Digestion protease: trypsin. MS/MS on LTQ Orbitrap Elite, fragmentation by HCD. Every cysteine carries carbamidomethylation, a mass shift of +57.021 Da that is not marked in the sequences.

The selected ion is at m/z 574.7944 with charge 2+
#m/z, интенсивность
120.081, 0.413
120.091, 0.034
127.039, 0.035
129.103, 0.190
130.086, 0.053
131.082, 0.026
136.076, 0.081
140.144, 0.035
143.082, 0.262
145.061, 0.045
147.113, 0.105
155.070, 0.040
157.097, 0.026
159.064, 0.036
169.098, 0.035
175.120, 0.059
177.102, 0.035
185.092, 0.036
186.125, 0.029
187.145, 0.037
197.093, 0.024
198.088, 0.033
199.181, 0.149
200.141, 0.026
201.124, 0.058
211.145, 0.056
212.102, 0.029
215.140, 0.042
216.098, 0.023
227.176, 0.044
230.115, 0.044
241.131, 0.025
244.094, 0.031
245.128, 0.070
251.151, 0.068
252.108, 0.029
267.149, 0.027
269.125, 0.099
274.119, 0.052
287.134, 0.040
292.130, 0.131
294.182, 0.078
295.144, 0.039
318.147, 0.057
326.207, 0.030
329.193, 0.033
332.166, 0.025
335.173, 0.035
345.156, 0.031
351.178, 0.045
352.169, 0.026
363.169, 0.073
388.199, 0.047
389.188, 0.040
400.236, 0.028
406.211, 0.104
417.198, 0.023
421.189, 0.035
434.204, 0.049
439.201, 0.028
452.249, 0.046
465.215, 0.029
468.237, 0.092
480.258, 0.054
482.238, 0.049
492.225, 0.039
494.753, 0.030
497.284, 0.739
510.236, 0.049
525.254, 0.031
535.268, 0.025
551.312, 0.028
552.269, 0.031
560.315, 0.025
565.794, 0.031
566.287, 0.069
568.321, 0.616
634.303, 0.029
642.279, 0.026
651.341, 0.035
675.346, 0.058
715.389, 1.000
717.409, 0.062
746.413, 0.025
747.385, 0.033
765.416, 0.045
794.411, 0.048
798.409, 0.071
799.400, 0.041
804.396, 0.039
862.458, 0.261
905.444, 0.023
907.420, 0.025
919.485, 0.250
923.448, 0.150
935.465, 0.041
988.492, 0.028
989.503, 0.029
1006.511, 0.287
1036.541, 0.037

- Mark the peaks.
  120.081	Imm-F
143.082	b(2)
145.061	internal SG
169.098	internal AP
175.120	y(1)
198.088	internal ASG-18
212.102	b(3)-18
216.098	internal ASG
230.115	b(3)
267.149	internal FF-28
269.125	b(4)-18
274.119	internal SGF-18
287.134	b(4)
292.130	internal SGF
295.144	internal FF
329.193	y(3)
352.169	internal GFF
363.169	internal ASGF
406.211	a(5)
434.204	b(5)
439.201	internal SGFF
480.258	y(5)-17
494.753	y(10)-18^2
497.284	y(5)
565.794	precursor-18^2
566.287	precursor-17^2
568.321	y(6)
634.303	b(7)-18
715.389	y(7)
862.458	y(8)
919.485	y(9)
1006.511	y(10)

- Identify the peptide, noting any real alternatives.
  - AASGFFAPAGPR (confidence 99%)